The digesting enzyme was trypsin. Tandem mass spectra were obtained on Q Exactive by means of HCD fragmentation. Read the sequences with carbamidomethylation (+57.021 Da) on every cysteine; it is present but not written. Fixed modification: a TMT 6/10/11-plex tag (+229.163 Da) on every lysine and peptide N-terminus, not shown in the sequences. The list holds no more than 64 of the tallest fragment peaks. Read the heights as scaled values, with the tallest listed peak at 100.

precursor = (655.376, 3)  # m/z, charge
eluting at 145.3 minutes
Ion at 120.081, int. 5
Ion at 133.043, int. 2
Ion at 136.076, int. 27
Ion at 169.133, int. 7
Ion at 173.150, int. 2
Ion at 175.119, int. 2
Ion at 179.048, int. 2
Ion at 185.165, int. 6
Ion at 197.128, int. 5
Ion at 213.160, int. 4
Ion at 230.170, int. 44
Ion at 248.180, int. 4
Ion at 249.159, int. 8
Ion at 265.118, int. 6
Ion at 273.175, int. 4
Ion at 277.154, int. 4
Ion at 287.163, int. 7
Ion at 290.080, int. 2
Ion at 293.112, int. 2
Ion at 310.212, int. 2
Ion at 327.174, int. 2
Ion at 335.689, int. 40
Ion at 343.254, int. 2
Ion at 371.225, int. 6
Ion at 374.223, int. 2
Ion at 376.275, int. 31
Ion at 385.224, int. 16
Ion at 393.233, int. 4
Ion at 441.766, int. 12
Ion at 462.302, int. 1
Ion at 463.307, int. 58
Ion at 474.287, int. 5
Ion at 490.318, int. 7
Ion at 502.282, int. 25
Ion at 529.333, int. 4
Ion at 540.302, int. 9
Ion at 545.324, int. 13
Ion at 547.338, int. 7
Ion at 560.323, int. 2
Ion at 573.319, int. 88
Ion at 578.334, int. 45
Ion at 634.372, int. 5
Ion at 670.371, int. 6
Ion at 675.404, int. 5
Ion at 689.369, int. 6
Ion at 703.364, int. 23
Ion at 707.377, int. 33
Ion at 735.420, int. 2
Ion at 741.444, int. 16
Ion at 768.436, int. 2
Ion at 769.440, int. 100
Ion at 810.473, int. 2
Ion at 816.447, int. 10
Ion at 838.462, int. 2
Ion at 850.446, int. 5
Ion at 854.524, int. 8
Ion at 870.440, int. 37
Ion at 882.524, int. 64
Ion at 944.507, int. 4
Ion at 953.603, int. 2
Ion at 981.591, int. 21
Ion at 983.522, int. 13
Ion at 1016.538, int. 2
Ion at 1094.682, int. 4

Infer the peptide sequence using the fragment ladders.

Converting the precursor at m/z 655.376 (3+) to neutral mass gives 1963.106 Da.

y-ion series, C-terminus onward, starting at 19.018 (water plus a proton):
y1 376.275: +357.257 = K(+229.16)
y2 463.307: +87.032 = S
y3 578.334: +115.027 = D
y4 707.377: +129.043 = E
y5 870.440: +163.063 = Y
y6 983.522: +113.082 = L/I
The whole peptide (MH+) lies 980.59 above the last y ion, matching a gap, left open

b series read N-terminus first; origin at a proton (1.007):
b2 374.223: +373.216 = possibly G + S, after taking off the terminal +229.16
b3 502.282: +128.059 = Q
b4 573.319: +71.037 = A
b5 670.371: +97.052 = P
b6 769.440: +99.069 = V
b7 882.524: +113.084 = L/I
b8 981.591: +99.067 = V
b9 1094.682: +113.091 = L/I

These steps get as far as [373.216 Da]QAPVLVLYEDSK, leaving the gaps open. Leu and Ile weigh the same, so both are written L.

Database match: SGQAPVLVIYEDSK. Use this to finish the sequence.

The gap of 373.216 is (tmt)-SG, calculated 373.216.
Total: 1963.103 Da calculated, 1963.106 Da from the precursor.

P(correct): 99%
Ions assigned:
immonium Y: 136.08
internal-PV-CO: 169.13
internal-VL-CO: 185.17
internal-PV: 197.13
internal-VL: 213.16
tag ion: 230.17
internal-IY-CO: 249.16
internal-YE-CO: 265.12
internal-IY: 277.15
internal-YE: 293.11
internal-PVL: 310.21
b2: 374.22
y1: 376.28
y2: 463.31
a3: 474.29
b3: 502.28
a4: 545.32
y3-H2O: 560.32
b4: 573.32
y3: 578.33
b5: 670.37
y4-H2O: 689.37
y4: 707.38
a6: 741.44
b6: 769.44
a7: 854.52
y5: 870.44
b7: 882.52
a8: 953.60
b8: 981.59
y6: 983.52
b9: 1094.68